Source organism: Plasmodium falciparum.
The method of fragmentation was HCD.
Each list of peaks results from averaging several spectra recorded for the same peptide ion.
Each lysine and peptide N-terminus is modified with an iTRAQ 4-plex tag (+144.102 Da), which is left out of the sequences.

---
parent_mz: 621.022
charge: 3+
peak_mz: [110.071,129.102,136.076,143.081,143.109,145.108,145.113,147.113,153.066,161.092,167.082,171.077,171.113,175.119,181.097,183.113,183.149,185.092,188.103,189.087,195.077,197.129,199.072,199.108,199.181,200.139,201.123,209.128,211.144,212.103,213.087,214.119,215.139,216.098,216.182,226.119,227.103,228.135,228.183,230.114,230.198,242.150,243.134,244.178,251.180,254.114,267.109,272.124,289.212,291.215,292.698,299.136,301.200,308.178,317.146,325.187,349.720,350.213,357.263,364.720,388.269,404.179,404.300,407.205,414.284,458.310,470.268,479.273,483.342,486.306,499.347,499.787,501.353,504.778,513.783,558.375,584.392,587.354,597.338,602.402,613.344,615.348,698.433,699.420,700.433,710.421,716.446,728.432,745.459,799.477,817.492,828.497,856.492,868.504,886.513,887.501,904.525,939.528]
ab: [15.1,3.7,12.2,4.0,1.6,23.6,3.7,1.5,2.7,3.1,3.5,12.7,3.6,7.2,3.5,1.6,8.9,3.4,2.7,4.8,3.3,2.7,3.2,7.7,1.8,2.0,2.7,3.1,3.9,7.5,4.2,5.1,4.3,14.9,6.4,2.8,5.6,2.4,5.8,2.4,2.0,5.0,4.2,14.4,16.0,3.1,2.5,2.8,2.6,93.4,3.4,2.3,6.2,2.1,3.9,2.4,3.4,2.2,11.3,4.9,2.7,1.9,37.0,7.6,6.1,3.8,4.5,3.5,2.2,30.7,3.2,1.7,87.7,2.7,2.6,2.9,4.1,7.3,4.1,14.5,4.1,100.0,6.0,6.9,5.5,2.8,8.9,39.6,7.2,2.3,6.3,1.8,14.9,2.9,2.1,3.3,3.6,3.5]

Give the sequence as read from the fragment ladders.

The precursor m/z of 621.022 at charge 3+ translates to a neutral mass of 1860.044 Da.

y series, read from the C-terminus, starting from water plus a proton (19.018):
y1 291.215: +272.197 = K(+144.10)
y2 404.300: +113.085 = L/I
y3 501.353: +97.053 = P
y4 602.402: +101.049 = T
y5 716.446: +114.044 = N
y6 817.492: +101.046 = T
y7 904.525: +87.033 = S
Delta mass, final y ion to intact peptide (MH+): 956.53 = a gap that this step does not resolve

b series | from N-terminus | start H+ (1.007):
b1 244.178: +243.171 = V with the terminal +144.10
b2 357.263: +113.085 = L/I
b3 486.306: +129.043 = E
b4 615.348: +129.042 = E
b5 728.432: +113.084 = L/I
b6 856.492: +128.060 = Q

Between the cleavages of b 856.492 and y 904.525, by the precursor mass: 101.04 = T

The spectrum is assigned to VLEELQTSTNTPLK, calculated mass 1860.045 Da. These steps cannot tell L from I.

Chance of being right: 99%
Peak labels: {"291.215": "y1", "404.300": "y2", "501.353": "y3", "251.180": "y3(2+)", "602.402": "y4", "716.446": "y5", "817.492": "y6", "904.525": "y7", "244.178": "b1", "357.263": "b2", "486.306": "b3", "615.348": "b4", "728.432": "b5", "856.492": "b6", "483.342": "y3-H2O", "584.392": "y4-H2O", "292.698": "y4-H2O(2+)", "698.433": "y5-H2O", "699.420": "y5-NH3", "349.720": "y5-H2O(2+)", "350.213": "y5-NH3(2+)", "799.477": "y6-H2O", "886.513": "y7-H2O", "887.501": "y7-NH3", "597.338": "b4-H2O", "710.421": "b5-H2O", "939.528": "b7-H2O", "216.182": "a1", "458.310": "a3", "587.354": "a4", "700.433": "a5", "828.497": "a6", "161.092": "int. TS-CO", "171.077": "int. TS-H2O", "171.113": "int. TP-CO", "181.097": "int. TP-H2O", "183.149": "int. PL-CO", "188.103": "int. TN-CO", "189.087": "int. TS", "199.108": "int. TP", "211.144": "int. PL", "212.103": "int. QT-H2O", "215.139": "int. LE-CO", "216.098": "int. TN", "230.114": "int. QT", "242.150": "int. LQ", "243.134": "int. LE", "299.136": "int. QTS-H2O", "317.146": "int. QTS", "404.179": "int. TSTN", "145.108": "whole tag"}